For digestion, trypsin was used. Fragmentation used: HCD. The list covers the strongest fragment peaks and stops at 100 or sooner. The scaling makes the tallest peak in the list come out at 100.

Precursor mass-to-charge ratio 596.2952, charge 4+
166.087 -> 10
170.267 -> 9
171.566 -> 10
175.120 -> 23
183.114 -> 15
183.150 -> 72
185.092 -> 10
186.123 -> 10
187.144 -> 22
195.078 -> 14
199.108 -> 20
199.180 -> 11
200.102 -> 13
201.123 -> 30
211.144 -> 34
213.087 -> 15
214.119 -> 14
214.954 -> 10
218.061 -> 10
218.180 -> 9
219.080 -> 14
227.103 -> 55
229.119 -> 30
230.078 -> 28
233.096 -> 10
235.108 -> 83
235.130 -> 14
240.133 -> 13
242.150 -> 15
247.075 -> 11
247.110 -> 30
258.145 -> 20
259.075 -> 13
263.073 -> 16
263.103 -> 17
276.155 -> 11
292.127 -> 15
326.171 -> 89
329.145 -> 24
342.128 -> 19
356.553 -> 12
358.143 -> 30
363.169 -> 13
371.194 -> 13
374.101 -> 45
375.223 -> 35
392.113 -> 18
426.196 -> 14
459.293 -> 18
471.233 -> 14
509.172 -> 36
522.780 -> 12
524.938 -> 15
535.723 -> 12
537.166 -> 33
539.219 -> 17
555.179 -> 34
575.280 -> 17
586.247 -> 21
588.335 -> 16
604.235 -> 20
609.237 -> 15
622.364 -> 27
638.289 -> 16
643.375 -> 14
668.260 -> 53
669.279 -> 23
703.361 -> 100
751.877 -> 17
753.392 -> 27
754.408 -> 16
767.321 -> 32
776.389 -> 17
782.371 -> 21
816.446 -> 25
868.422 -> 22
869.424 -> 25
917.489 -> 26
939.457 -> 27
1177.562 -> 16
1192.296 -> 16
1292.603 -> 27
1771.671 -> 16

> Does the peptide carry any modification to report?
Yes, namely oxidation on M2.

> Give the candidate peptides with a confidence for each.
1. EM[Oxidation]DYIVLPIDMETIDNVVEK 99%

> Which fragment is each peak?
mz,ion
213.087,b(2)-CH4SO
258.145,y(2)-H2O
259.075,b(2)-H2O
276.155,y(2)
326.171,internal PID
329.145,internal DNV
374.101,b(3)-H2O
375.223,y(3)
392.113,b(3)
537.166,b(4)-H2O
539.219,internal M[Oxidation]DYI
555.179,b(4)
588.335,y(5)
638.289,y(11)-NH3(2+)
668.260,b(5)
703.361,y(6)
751.877,y(13)(2+)
767.321,b(6)
816.446,y(7)
917.489,y(8)
1292.603,y(11)

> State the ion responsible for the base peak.
m/z 703.361 = y(6); the last 6 residues (DNVVEK), charge 1+.

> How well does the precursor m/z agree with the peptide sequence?
The theoretical value, m/z 596.2918, yields a relative error of +5.7 ppm.

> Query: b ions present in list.
b3, b4, b5 and b6.